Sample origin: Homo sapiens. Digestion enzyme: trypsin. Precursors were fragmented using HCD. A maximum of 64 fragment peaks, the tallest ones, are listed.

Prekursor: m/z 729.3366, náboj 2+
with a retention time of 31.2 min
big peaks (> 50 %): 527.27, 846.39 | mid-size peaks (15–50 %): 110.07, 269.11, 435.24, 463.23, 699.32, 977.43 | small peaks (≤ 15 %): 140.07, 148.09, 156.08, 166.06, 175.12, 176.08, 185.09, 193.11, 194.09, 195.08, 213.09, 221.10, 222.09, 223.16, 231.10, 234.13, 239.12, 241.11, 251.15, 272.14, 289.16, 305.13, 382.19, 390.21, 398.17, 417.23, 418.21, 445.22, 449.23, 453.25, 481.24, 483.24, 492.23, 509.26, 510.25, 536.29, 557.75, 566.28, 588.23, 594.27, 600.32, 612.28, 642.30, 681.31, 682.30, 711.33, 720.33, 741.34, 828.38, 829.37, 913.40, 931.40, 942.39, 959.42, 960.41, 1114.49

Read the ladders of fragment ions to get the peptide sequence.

Taking the precursor at m/z 729.3366 with its charge of 2+, we get a neutral mass of 1456.659 Da.

y series, read from the C-terminus, beginning at water plus a proton (19.018):
y1 175.12: +156.10 = R
y2 289.16: +114.04 = N
y3 390.21: +101.05 = T
y4 527.27: +137.06 = H
y5 642.30: +115.03 = D
y6 699.32: +57.02 = G
y7 846.39: +147.07 = F
y8 977.43: +131.04 = M
y9 1114.49: +137.06 = H
MH+ exceeds the last y ion by 343.18, corresponding to an unassigned stretch

b series | from N-terminus | start H+ (1.007):
b2 231.10: +230.09 = maybe E + T, or M + V; order not shown
b4 481.24: +250.14 = maybe H + L/I; order not shown
b5 612.28: +131.04 = M
b? 931.40: +319.12 = an unassigned stretch

Across the two ladders, b 231.10 to the complement of y 1114.49: 113.08 = L/I

Sequence with mass gaps: <230.09>LHMFGDHTNR. Leu and Ile weigh the same, so both are written L.

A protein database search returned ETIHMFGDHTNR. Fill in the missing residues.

230.09 = ET (calculated 230.090)
Its calculated mass is 1456.652 Da, and the precursor gives 1456.659.

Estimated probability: 0.99
Assignments:
175.12  y_1 +R
289.16  y_2 +N
390.21  y_3 +T
527.27  y_4 +H
642.30  y_5 +D
699.32  y_6 +G
846.39  y_7 +F
977.43  y_8 +M
1114.49  y_9 +H
557.75  y_9++
231.10  b_2 +ET
481.24  b_4 +IH
612.28  b_5 +M
931.40  b_8 +FGD
272.14  y_2-NH3
509.26  y_4-H2O
510.25  y_4-NH3
681.31  y_6-H2O
682.30  y_6-NH3
828.38  y_7-H2O
959.42  y_8-H2O
960.41  y_8-NH3
213.09  b_2-H2O
463.23  b_4-H2O
594.27  b_5-H2O
741.34  b_6-H2O
913.40  b_8-H2O
453.25  a_4
720.33  prec-H2O++
221.10  HT-H2O internal
223.16  IH-CO internal
239.12  HT internal
241.11  HM-CO internal
251.15  IH internal
269.11  HM internal
382.19  IHM internal
483.24  TIHM internal
110.07  immonium H